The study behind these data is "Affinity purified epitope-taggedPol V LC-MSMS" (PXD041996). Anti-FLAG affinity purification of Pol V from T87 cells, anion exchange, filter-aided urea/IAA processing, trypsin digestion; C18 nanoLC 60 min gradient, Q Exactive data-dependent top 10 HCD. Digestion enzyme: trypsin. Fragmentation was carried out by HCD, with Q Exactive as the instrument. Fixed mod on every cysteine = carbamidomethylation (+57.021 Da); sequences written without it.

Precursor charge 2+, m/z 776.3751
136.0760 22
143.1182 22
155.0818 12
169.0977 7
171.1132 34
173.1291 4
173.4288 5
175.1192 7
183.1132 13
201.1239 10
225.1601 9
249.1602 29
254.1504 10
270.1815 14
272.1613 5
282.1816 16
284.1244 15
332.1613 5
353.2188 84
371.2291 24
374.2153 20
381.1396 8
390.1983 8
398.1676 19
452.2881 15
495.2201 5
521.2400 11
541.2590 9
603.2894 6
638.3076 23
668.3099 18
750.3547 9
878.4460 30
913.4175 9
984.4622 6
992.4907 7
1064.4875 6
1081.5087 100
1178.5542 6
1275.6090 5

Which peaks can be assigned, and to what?
136.08 Y immonium, 249.16 a2, 284.12 int PGE, 390.20 y3, 398.17 int PGEN, 495.22 int PGENP, 521.24 y4, 638.31 y11^2, 668.31 y5, 878.45 y7, 992.49 y8, 1178.55 y10, 1275.61 y11

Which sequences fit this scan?
YIPGENPIFMNEK (confidence 0.90)

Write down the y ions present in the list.
y3, y4, y5, y7, y8, y10 and y11.

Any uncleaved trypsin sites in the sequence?
Missed sites: 0.

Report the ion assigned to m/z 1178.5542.
The peak at m/z 1178.5542 comes from y10, that is, the last 10 residues (GENPIFMNEK), charge 1+.

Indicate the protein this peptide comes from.
DNA-directed RNA polymerase V subunit 7 (NRPE7, A6QRA1), residues 123 to 135; number of other genes with the same peptide: 1.